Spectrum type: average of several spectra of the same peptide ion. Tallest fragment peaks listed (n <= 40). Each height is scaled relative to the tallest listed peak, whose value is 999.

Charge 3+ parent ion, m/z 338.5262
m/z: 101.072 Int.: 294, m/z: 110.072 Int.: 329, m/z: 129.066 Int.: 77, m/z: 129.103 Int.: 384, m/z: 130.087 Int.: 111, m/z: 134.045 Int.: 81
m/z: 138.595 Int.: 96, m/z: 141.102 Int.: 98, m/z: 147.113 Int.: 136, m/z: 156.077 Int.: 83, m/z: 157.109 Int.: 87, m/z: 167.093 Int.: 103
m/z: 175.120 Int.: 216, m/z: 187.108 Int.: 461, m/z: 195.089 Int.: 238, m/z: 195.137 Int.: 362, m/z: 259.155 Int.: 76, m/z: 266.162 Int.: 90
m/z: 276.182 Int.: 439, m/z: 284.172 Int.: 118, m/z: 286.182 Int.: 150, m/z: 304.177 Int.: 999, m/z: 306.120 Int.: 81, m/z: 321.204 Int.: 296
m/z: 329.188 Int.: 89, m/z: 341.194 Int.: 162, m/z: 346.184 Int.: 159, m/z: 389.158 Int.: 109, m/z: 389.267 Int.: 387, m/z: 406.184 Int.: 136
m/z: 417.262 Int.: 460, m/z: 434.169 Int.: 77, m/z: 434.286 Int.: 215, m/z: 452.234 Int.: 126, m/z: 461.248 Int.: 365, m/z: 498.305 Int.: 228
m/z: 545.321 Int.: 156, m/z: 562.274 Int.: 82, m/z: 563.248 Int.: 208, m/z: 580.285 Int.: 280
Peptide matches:
1. RFIQQGHK | 99%
Modifications: none; Formula: C45H72N16O11; Monoisotopic mass: 1012.5566 Da; Species: Escherichia coli; Stretches of unproven order: R1-F2
Fragment matches:
304.18 → b2
417.26 → b3
276.18 → a2
389.27 → a3
129.10 → y1-H2O
110.07 → imm(H)
101.07 → imm(Q)
580.29 → y5-NH3
195.09 → GH internal
341.19 → y3
545.32 → b4
147.11 → y1
284.17 → y2
130.09 → y1-NH3
167.09 → GH-CO internal
266.16 → y2-H2O

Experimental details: Species sampled: Escherichia coli. Fragmented by HCD.